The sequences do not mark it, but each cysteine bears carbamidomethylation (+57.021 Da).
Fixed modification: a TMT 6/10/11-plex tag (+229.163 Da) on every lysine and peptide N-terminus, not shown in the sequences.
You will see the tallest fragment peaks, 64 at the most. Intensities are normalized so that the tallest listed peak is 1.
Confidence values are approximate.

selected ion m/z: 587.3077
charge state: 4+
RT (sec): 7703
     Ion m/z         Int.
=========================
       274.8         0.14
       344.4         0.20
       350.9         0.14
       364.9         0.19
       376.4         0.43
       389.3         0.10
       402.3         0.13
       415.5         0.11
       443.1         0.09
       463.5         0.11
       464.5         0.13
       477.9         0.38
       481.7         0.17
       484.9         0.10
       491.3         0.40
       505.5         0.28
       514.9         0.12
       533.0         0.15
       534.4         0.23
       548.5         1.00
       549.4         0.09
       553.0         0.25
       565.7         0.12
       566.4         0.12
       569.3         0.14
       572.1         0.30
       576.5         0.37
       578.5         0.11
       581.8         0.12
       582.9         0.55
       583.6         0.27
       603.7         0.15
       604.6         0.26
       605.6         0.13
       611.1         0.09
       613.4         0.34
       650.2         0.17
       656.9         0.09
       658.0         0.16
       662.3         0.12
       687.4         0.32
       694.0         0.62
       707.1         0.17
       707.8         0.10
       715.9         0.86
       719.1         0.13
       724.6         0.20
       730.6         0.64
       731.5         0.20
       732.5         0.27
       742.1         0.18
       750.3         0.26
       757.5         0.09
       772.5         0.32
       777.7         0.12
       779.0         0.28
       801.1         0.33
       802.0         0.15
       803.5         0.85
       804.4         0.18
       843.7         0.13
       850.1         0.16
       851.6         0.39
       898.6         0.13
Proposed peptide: not identified

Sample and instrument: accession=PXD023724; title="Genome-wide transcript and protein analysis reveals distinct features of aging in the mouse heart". The sample analysed here came from Mus musculus. Experimental condition: strain: Diversity Outbred; material: heart; mixed in run: 10 mice of ages 6, 12 and 18 months, both sexes. The protease used was trypsin. Mass spectrometer: Orbitrap Fusion. Fragmentation method: CID. Fragment tolerance: 0.5 m/z.